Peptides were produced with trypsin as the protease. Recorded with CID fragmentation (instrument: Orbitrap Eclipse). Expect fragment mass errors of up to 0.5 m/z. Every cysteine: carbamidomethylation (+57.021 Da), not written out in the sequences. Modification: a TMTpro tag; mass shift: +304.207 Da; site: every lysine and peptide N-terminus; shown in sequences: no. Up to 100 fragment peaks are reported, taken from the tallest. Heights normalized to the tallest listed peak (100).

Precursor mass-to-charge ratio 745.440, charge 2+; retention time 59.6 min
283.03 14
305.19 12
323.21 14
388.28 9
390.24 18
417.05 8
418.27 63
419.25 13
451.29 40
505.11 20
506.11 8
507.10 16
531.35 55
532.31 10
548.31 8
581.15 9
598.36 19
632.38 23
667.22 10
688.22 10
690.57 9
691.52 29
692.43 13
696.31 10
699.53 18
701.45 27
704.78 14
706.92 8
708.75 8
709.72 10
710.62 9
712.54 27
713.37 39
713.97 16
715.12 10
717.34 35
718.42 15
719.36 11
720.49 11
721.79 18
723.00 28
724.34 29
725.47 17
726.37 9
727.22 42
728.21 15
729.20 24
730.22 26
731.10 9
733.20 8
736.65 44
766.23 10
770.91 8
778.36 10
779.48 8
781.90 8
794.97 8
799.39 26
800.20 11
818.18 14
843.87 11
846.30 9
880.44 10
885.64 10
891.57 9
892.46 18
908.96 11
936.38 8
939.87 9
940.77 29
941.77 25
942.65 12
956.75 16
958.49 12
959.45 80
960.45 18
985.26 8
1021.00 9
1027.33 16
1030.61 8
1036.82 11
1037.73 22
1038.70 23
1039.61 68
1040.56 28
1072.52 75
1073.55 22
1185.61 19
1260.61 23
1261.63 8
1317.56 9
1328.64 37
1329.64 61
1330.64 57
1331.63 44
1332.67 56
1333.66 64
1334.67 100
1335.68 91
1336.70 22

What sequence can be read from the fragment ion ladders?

Precursor record: m/z 745.440 | charge 2+ | neutral mass 1488.865 Da.

Series: y; read from: C-terminus; start: water plus a proton (19.018):
y1 451.29: +432.27 = K(+304.21)
y2 598.36: +147.07 = F
y3 712.54: +114.18 = N
y4 799.39: +86.85 = S
y5 959.45: +160.06 = C(+57.02)
y6 1072.52: +113.07 = L/I
Last y -> MH+ (whole peptide): 417.35 = L/I with the terminal +304.21

We read the b series from the N-terminus, starting from a proton (1.007):
b1 418.27: +417.26 = L/I with the terminal +304.21
b2 531.35: +113.08 = L/I
b3 691.52: +160.17 = C(+57.02)
b4 778.36: +86.84 = S
b5 892.46: +114.10 = N
b6 1039.61: +147.15 = F
The last b ion falls 432.25 short of MH+ minus water, which corresponds to K(+304.21)

Result: LICSNFK, 1488.862 Da (calculated). The ladders do not distinguish L from I.

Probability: 0.99
What each peak is: 390.24 a1, 418.27 b1, 419.25 b1 iso1, 451.29 y1, 531.35 b2, 532.31 b2 iso1, 598.36 y2, 691.52 b3, 692.43 b3 iso1, 712.54 y3, 736.65 parent-H2O 2+, 778.36 b4, 799.39 y4, 800.20 y4 iso1, 892.46 b5, 959.45 y5, 960.45 y5 iso1, 1039.61 b6, 1040.56 b6 iso1, 1072.52 y6, 1073.55 y6 iso1